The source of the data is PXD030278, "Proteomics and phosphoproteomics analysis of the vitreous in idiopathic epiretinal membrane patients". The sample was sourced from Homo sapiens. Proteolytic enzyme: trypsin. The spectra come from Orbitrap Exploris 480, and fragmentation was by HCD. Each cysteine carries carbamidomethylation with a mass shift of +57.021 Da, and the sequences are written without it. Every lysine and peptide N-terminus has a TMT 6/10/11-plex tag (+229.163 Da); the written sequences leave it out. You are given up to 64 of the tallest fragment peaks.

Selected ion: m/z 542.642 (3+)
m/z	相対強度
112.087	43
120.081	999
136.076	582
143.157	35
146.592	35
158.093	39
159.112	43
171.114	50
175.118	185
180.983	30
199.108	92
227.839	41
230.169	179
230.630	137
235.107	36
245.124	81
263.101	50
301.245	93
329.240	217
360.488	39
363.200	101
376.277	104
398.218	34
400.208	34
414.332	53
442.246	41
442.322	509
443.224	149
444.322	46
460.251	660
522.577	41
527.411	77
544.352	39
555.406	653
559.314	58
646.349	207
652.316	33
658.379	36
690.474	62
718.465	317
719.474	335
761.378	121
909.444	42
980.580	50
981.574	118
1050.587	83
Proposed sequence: VLLYFDSVPTSR
Match confidence: 0.99
Calculated mass: 1624.9027 Da; Share of listed intensity explained: 83%; Backbone bonds with an ion: 10 of 11; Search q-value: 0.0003; Precursor neutral mass: 1624.904 Da; Cleavage: one end was not made by the enzyme; Residues the ladder does not order: T10-S11
Peak identities: {"y1": 175.118, "y3": 363.200, "y4": 460.251, "y4++": 230.630, "y5": 559.314, "y6": 646.349, "y7": 761.378, "b1": 329.240, "b2": 442.322, "b3": 555.406, "b4": 718.465, "b6": 980.580, "y1-NH3": 158.093, "y2-NH3": 245.124, "y4-H2O": 442.246, "y4-NH3": 443.224, "a1": 301.245, "a2": 414.332, "a3": 527.411, "a4": 690.474, "int. PT-CO": 171.114, "int. PT": 199.108, "int. FD-CO": 235.107, "int. FD": 263.101, "immonium R-NH3": 112.087, "immonium F": 120.081, "immonium Y": 136.076, "intact tag": 230.169}